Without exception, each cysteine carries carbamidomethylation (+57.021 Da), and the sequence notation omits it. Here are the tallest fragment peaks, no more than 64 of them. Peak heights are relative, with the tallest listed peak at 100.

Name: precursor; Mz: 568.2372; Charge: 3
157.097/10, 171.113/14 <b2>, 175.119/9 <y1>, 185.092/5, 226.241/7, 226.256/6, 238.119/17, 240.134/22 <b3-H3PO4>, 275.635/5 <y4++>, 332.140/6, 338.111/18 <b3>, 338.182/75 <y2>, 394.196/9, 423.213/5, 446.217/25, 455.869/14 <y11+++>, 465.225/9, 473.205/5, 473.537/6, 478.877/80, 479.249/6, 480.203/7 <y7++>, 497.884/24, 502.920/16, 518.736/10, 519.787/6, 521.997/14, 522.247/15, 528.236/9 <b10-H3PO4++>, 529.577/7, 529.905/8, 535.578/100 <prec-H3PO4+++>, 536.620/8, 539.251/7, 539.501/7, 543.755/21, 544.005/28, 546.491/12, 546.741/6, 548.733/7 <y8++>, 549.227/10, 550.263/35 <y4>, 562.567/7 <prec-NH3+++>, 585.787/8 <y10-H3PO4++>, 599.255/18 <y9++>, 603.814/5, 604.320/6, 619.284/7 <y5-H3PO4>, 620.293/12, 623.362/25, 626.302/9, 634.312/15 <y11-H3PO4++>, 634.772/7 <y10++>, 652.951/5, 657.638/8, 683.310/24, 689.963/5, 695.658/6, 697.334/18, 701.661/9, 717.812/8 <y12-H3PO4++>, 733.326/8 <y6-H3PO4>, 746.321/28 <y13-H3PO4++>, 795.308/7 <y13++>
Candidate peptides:
- LGS[Phospho]PATHKNS[Phospho]PDYR - high, 99%
Modifications: phosphorylation on S3 and phosphorylation on S10
Calculated monoisotopic mass: 1701.6913 Da
Precursor error: -0.9 ppm
Protein: Serine/threonine-protein kinase PBL27 (PBL27, Q1PDV6)
Residues: 409-422
Taxon: Arabidopsis thaliana
Observed mass: 1701.690 Da
Order taken from the database: K8-S10, P11-D12

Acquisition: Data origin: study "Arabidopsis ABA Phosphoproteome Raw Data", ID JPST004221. Taxon: Arabidopsis thaliana. Digestion enzyme: trypsin. For these measurements the instrument was Q Exactive and fragmentation was done by HCD.